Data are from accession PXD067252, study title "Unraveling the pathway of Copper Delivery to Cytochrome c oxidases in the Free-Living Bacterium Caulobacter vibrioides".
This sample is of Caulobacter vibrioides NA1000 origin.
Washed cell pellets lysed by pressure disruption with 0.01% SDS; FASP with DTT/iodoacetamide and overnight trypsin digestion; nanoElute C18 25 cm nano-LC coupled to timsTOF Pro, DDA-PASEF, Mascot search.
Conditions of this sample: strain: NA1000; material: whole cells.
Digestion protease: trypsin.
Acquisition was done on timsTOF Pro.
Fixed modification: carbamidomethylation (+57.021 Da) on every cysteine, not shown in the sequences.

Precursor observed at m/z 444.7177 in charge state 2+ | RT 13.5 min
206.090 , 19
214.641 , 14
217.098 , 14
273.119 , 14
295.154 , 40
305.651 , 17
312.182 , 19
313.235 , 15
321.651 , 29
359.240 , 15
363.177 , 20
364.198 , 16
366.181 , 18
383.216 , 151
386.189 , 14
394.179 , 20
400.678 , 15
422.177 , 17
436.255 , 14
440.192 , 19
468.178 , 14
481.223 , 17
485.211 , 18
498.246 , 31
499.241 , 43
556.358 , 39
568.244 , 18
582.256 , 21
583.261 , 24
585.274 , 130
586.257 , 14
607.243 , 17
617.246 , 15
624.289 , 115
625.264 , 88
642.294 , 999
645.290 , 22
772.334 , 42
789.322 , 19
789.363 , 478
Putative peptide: VFGSDAHR - 99%
PTMs: none
Formula: C38H57N13O12
Monoisotopic mass: 887.4250 Da
Error: -4.6 ppm
Matched intensity: 80%
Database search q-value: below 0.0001
Species: Caulobacter vibrioides
Order not shown by the fragments: H7-R8
Matched peaks:
206.090 , 19 ?
214.641 , 14 ?
217.098 , 14 ?
273.119 , 14 ?
295.154 , 40 y2-NH3
305.651 , 17 ?
312.182 , 19 y2
313.235 , 15 ?
321.651 , 29 y6++
359.240 , 15 ?
363.177 , 20 ?
364.198 , 16 ?
366.181 , 18 ?
383.216 , 151 y3
386.189 , 14 ?
394.179 , 20 ?
400.678 , 15 ?
422.177 , 17 ?
436.255 , 14 ?
440.192 , 19 ?
468.178 , 14 ?
481.223 , 17 ?
485.211 , 18 ?
498.246 , 31 y4
499.241 , 43 ?
556.358 , 39 ?
568.244 , 18 y5-NH3
582.256 , 21 ?
583.261 , 24 ?
585.274 , 130 y5
586.257 , 14 ?
607.243 , 17 ?
617.246 , 15 ?
624.289 , 115 y6-H2O
625.264 , 88 y6-NH3
642.294 , 999 y6
645.290 , 22 ?
772.334 , 42 y7-NH3
789.322 , 19 ?
789.363 , 478 y7